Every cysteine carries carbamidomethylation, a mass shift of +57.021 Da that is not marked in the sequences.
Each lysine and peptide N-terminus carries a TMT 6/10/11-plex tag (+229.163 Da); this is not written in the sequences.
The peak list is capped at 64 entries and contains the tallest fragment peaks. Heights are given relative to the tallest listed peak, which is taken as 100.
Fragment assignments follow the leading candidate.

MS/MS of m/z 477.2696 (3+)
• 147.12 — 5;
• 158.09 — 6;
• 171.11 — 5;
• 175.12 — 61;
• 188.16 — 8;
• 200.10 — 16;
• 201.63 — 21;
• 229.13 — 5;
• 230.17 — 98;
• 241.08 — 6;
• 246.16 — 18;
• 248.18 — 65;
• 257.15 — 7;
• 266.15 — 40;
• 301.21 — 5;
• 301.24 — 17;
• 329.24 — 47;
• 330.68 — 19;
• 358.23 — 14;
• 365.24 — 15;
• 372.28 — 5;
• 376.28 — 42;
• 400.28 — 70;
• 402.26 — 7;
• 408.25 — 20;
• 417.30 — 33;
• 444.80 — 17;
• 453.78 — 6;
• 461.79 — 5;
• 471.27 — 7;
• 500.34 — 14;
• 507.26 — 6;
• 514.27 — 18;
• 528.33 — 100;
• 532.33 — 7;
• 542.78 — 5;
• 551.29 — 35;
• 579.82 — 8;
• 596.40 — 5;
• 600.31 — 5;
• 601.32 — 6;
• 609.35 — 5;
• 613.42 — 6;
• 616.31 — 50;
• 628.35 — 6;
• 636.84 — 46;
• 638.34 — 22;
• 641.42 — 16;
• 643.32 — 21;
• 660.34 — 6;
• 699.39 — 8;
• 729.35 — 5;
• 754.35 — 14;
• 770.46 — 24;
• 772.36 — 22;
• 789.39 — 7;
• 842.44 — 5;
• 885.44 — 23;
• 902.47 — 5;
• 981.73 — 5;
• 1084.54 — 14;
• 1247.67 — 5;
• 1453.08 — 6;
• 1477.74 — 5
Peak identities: 158.09 -> y1-17, 175.12 -> y1, 200.10 -> int AQ, 201.63 -> y3(2+), 229.13 -> y2-17, 230.17 -> cleaved tag, 246.16 -> y2, 257.15 -> y4-18(2+), 266.15 -> y4(2+), 301.24 -> a1, 329.24 -> b1, 330.68 -> y5(2+), 372.28 -> a2, 400.28 -> b2, 402.26 -> y3, 471.27 -> precursor-18(3+), 500.34 -> a3, 507.26 -> y8-17(2+), 514.27 -> y4-17, 528.33 -> b3, 542.78 -> y9-17(2+), 551.29 -> y9(2+), 613.42 -> a4, 628.35 -> b9(2+), 641.42 -> b4, 643.32 -> y5-17, 660.34 -> y5, 770.46 -> b5, 772.36 -> y6-17, 789.39 -> y6, 885.44 -> y7-17, 902.47 -> y7, 1084.54 -> y9-17
Rank 1: VAQLEEERAR (firm, 99%)
PTMs: only the fixed ones; Elemental formula: C57[13C]4H105N18[15N]O20; Precursor mass error: -1.3 ppm; Matched intensity: 63%; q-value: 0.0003; Source protein: Myosin-14 (MYH14, Q7Z406); Location: 899-908; Order not fixed by the main ion series: none

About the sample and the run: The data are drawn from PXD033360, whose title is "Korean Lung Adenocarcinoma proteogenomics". Organism of origin: Homo sapiens. Sample conditions: material: lung tissue; clinical group: never-smoker lung adenocarcinoma without EGFR or ALK alteration; extract: tryptic peptides, high-pH reversed-phase fraction, global proteome; fraction: 23. Proteins were digested with trypsin. Acquired on Q Exactive with HCD.